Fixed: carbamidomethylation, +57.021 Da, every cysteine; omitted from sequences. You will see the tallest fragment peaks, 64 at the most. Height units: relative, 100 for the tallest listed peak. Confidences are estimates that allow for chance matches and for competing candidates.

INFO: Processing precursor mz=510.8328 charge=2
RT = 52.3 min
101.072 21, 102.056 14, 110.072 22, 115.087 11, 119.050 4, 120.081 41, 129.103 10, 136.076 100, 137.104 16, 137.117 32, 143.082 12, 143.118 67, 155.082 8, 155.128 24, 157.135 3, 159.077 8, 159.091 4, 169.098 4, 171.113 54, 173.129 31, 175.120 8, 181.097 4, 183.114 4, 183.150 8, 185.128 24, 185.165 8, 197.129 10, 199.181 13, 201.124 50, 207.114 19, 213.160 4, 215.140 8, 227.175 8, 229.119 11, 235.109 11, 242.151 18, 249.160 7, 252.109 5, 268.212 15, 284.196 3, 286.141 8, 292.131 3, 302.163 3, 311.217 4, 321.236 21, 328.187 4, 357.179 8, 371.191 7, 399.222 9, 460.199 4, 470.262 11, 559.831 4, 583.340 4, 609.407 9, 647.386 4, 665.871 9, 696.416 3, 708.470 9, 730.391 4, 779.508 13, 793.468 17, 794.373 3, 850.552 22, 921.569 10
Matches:
1) VAAAVDLIIK[Label:13C(6)15N(2)] 99%
Modifications: a heavy SILAC label on K10 | Molecular formula: C41[13C]6H85N9[15N]2O13 | Mass error: +3.9 ppm | Explained intensity: 32% | Protein match: Fatty acid synthase (FASN, P49327) | Position in protein: 2397-2406 | Order not shown by the fragments: V1-A2, D6-I8
Annotated peaks: [(155.13, "y1"), (268.21, "y2"), (609.41, "y5"), (708.47, "y6"), (779.51, "y7"), (850.55, "y8"), (171.11, "b2"), (242.15, "b3"), (137.12, "y1-H2O"), (143.12, "a2"), (286.14, "internal AVD"), (328.19, "internal VDL"), (357.18, "internal AAVD"), (399.22, "internal AVDL")]

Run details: Sample details: organism: Homo sapiens; hepatitis C virus; strain: Huh7.5; material: cell lysate streptavidin pull-down; extract: biotinylated proteins, streptavidin enrichment, in-gel trypsin digest. The digesting enzyme was trypsin. Run on Q Exactive, fragmented with HCD.